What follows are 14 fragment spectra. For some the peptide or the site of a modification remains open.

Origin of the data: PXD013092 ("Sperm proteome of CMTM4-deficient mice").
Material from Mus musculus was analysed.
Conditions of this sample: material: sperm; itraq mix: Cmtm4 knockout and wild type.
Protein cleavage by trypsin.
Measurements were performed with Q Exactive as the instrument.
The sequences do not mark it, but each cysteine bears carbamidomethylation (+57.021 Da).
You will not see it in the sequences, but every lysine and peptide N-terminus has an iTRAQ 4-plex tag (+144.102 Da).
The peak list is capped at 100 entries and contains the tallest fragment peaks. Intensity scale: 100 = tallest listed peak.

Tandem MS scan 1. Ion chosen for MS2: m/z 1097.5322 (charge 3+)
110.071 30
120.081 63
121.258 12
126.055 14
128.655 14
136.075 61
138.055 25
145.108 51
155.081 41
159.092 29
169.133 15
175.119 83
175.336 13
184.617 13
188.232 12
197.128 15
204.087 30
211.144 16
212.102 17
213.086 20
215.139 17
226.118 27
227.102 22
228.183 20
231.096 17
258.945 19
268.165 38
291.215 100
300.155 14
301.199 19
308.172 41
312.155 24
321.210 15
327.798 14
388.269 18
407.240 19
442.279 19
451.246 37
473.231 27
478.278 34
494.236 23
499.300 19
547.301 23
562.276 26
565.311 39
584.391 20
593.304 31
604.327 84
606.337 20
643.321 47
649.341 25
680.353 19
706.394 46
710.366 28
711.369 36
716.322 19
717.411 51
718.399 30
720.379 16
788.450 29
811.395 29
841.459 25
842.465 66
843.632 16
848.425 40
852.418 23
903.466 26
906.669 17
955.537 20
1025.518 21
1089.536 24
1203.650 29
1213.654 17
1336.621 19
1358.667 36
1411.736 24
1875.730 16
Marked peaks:
291.215 y1 +K
451.246 y2 +C
680.353 y4 +TQ
811.395 y5 +M
1025.518 y7 +TL
604.327 b4
717.411 b5 +L
788.450 b6 +A
562.276 y3-17
473.231 b3-18
268.165 PGL internal
120.081 Imm-F
136.075 Imm-Y
145.108 intact tag
Ranking:
  MNTLLANGEVPGLFEGDEYATLMTQCK	90%

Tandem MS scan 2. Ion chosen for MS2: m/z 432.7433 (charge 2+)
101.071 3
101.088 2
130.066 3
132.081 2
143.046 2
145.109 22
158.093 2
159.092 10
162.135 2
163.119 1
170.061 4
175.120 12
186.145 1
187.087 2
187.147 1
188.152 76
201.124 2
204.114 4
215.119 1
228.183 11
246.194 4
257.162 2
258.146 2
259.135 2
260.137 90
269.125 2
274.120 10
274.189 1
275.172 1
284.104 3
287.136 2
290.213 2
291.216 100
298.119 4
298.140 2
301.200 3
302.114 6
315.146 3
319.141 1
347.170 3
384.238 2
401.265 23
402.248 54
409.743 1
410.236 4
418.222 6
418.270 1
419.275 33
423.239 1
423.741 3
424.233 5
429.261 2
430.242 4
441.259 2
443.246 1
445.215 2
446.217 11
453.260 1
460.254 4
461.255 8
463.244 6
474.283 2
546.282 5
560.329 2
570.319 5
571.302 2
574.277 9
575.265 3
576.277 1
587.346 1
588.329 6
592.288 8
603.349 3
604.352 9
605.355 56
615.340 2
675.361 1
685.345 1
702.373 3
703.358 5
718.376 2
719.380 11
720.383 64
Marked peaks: no ion series assigned
Ranking: unidentified

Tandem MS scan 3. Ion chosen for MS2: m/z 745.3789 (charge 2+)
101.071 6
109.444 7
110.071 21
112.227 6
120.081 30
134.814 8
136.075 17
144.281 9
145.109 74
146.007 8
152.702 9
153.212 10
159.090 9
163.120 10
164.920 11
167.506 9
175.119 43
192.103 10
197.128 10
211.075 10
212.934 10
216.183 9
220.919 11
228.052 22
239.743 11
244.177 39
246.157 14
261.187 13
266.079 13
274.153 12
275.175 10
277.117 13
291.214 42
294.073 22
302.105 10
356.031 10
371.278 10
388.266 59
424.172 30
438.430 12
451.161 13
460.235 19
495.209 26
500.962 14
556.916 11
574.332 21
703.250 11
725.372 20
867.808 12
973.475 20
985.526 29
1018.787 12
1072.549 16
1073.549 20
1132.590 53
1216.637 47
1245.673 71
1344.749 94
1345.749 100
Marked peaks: no ion series assigned
Ranking: unassigned

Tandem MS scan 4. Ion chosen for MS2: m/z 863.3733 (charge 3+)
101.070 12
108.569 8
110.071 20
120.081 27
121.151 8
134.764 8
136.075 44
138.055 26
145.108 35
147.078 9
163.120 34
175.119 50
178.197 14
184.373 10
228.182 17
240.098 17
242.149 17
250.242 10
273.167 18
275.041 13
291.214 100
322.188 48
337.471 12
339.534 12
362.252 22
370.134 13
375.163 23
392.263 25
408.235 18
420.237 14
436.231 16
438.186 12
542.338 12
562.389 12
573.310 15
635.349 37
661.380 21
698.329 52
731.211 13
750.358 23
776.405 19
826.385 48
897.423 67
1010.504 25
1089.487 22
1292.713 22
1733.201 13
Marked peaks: no ion series assigned
Ranking: unassigned

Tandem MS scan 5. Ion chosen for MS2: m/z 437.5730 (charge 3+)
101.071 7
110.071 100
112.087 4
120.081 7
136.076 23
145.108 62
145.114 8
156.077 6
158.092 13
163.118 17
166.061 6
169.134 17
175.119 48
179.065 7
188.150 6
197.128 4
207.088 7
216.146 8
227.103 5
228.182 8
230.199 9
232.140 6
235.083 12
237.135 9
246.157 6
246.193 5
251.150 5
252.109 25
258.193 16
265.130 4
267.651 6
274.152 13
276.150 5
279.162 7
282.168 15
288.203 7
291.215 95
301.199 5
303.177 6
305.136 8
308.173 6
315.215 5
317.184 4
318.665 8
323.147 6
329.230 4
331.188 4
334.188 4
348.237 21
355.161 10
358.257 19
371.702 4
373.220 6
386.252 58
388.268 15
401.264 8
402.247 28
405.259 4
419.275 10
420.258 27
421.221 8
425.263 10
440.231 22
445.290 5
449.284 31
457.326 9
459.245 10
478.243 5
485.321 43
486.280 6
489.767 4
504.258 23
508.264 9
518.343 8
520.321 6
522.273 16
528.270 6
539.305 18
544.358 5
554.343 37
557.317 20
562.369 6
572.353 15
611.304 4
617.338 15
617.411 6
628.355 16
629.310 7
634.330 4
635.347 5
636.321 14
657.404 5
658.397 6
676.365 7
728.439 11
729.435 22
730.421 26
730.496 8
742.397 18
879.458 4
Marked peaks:
175.119 y1 +R
288.203 y2 +L
425.263 y3 +H
539.305 y4 +N
676.365 y5 +H
274.152 b1 +E
421.221 b2 +F
522.273 b3 +T
635.347 b4 +L
158.092 y1-17
504.258 b3-18
617.338 b4-18
246.157 a1
110.071 Imm-H
112.087 Imm-R-17
120.081 Imm-F
145.108 intact tag
Ranking:
  EFTLHNHLR	95%

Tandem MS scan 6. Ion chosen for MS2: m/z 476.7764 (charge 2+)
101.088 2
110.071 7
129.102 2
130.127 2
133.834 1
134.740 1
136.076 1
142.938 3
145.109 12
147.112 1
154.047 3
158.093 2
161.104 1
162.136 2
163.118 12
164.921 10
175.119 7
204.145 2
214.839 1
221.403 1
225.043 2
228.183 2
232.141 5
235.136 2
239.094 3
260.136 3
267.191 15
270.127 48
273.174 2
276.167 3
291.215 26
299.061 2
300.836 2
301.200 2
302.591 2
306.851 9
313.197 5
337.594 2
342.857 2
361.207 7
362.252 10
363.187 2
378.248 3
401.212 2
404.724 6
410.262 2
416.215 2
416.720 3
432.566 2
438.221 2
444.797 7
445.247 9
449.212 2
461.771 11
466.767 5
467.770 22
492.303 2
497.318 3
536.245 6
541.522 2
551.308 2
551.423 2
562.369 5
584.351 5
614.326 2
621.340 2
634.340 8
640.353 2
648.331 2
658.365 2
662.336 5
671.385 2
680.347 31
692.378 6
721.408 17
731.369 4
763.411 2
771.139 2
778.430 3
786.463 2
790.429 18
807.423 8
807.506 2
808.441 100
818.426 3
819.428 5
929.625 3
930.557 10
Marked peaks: no ion series assigned
Ranking: unidentified

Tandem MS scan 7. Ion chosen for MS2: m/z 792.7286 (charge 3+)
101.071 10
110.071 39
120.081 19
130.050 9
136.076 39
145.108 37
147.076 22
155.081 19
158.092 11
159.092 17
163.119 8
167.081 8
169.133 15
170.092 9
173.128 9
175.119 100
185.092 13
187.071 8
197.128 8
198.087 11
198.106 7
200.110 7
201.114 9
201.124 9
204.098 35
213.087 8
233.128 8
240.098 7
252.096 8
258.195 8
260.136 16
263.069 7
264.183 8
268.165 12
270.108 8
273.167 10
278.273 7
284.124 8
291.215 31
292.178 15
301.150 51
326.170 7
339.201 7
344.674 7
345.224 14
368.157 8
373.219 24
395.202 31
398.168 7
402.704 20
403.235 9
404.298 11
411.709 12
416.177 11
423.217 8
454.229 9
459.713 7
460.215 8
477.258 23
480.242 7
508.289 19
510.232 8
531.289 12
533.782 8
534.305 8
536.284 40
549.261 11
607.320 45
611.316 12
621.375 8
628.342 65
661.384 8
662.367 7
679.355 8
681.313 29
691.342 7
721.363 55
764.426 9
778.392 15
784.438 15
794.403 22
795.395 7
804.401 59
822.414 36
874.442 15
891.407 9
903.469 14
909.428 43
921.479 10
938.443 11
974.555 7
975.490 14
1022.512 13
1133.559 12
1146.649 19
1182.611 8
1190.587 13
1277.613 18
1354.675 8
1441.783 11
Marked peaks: no ion series assigned
Ranking: not identified

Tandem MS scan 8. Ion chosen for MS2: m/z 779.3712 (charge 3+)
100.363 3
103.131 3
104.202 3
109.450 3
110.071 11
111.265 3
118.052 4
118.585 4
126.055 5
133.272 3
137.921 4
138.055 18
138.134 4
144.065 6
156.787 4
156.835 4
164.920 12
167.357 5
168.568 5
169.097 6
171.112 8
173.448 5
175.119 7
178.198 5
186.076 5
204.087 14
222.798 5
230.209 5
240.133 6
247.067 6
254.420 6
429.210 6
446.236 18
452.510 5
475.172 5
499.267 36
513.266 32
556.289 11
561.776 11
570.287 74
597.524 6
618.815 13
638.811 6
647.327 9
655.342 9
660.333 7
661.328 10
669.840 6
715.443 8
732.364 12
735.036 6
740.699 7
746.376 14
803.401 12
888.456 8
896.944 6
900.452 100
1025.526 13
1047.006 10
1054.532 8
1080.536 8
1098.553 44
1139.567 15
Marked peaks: no ion series assigned
Ranking: unknown

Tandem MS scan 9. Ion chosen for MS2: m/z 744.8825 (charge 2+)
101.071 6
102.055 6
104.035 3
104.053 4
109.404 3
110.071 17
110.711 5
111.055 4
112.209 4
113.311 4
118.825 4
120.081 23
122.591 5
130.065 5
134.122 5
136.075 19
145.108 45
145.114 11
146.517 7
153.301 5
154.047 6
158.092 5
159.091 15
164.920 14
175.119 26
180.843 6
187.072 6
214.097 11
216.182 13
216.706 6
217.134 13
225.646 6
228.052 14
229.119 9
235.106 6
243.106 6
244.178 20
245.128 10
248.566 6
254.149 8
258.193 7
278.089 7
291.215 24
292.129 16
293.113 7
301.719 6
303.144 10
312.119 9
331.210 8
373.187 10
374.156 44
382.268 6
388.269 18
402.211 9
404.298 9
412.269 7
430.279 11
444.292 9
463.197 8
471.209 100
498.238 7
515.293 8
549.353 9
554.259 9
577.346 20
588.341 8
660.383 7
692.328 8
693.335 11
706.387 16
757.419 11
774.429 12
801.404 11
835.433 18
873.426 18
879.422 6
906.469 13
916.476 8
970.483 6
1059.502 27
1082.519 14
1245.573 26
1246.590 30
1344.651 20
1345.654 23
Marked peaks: no ion series assigned
Ranking: unknown

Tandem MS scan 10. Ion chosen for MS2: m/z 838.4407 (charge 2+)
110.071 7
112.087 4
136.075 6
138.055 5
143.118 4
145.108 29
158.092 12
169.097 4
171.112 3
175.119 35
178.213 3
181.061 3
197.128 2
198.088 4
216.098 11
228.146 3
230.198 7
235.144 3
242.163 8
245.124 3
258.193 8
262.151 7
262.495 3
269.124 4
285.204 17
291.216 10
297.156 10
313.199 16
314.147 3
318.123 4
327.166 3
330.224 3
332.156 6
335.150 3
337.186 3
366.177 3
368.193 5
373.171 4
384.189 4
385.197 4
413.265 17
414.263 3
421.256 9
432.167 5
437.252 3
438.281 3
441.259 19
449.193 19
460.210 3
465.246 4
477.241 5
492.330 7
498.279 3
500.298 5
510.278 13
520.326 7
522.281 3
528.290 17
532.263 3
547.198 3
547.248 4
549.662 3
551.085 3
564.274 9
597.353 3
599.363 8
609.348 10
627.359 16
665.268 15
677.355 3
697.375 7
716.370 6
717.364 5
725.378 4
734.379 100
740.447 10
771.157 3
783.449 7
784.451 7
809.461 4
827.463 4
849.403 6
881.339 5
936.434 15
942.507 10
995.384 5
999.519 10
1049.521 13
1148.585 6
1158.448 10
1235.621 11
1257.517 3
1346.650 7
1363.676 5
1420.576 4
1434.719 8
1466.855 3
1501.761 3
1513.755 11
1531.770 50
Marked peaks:
175.119 y1 +R
262.151 y2 +S
477.241 y4 +QS
564.274 y5 +S
677.355 y6 +I
734.379 y7 +G
849.403 y8 +D
936.434 y9 +S
1049.521 y10 +L
1148.585 y11 +V
1235.621 y12 +S
1363.676 y13 +Q
1434.719 y14 +A
242.163 b1 +P
313.199 b2 +A
441.259 b3 +Q
528.290 b4 +S
627.359 b5 +V
740.447 b6 +L
942.507 b8 +SD
999.519 b9 +G
1501.761 b14
158.092 y1-17
245.124 y2-17
332.156 y3-17
460.210 y4-17
547.248 y5-17
716.370 y7-18
1346.650 y13-17
510.278 b4-18
609.348 b5-18
809.461 b7-18
285.204 a2
413.265 a3
500.298 a4
599.363 a5
143.118 GI-28 internal
171.112 GI internal
198.088 QS-18 internal
216.098 QS internal
373.171 LSDG internal
112.087 Imm-R-17
145.108 intact tag
Ranking:
  PAQSVLSDGISQSSR	90%

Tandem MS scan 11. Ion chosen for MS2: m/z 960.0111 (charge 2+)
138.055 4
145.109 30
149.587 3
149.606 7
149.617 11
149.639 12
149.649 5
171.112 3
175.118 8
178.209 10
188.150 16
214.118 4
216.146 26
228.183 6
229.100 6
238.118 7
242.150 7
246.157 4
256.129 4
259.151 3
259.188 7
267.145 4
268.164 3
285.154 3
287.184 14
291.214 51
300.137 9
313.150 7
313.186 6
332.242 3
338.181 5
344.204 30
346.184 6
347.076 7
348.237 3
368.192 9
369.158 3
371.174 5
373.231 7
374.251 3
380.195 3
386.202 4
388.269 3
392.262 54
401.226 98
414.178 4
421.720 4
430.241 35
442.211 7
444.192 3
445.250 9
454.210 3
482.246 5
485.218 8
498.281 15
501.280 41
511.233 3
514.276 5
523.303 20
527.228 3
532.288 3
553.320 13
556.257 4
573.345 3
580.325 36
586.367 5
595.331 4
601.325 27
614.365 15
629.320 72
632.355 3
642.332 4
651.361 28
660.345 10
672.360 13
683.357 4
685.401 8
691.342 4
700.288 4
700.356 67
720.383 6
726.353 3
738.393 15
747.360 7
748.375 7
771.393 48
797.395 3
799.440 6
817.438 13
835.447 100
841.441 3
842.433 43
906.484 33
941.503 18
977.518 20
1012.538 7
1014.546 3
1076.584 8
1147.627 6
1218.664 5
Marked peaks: no ion series assigned
Ranking: unidentified

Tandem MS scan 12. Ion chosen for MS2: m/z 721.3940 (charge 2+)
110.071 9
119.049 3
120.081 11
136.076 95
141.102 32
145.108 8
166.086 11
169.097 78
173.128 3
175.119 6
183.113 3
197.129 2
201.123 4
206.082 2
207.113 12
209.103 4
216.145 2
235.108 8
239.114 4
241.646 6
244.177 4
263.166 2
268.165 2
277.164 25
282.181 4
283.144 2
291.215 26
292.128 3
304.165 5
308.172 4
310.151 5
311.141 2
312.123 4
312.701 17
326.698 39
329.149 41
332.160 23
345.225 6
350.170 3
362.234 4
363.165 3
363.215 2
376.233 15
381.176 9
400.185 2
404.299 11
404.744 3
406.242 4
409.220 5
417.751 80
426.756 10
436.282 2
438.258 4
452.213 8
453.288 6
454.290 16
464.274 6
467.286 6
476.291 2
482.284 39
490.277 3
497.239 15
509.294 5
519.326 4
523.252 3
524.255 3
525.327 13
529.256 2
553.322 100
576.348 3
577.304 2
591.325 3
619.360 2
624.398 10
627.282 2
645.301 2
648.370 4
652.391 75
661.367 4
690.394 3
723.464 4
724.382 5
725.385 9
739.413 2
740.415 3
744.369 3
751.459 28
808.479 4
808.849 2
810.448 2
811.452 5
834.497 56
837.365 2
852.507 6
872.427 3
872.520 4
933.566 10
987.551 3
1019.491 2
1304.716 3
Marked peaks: no ion series assigned
Ranking: no reliable match

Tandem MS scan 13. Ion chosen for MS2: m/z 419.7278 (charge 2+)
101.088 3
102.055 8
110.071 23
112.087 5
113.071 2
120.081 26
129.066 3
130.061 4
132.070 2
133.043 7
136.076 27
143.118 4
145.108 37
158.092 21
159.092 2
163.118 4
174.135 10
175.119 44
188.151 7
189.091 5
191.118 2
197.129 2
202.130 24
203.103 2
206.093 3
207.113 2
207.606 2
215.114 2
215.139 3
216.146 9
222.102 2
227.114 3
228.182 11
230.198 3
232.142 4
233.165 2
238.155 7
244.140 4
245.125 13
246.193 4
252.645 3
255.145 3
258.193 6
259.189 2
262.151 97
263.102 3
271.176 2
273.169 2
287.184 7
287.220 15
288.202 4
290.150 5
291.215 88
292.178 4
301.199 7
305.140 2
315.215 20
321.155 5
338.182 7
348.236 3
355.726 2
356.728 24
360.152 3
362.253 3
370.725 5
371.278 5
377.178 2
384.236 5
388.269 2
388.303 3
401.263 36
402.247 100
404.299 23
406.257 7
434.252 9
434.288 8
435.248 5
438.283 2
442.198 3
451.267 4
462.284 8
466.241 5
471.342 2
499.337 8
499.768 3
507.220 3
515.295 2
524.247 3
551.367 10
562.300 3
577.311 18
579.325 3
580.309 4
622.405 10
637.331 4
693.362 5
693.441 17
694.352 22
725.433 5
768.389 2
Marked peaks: no ion series assigned
Ranking: none found

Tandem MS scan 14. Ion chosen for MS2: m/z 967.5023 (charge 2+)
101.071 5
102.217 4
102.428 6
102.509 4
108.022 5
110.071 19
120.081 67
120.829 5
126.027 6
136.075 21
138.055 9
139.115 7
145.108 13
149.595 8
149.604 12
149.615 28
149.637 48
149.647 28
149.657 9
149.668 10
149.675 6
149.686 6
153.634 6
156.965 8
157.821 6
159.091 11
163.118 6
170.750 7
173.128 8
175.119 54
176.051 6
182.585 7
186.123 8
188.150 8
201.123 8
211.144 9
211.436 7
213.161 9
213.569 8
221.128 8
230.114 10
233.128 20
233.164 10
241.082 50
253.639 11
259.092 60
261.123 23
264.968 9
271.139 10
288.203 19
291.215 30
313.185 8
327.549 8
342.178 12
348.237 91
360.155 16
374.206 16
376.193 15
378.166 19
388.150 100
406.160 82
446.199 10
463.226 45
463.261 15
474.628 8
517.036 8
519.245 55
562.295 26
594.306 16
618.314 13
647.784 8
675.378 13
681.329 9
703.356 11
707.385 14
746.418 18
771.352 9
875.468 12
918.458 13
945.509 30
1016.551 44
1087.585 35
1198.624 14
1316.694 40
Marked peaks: no ion series assigned
Ranking: not identified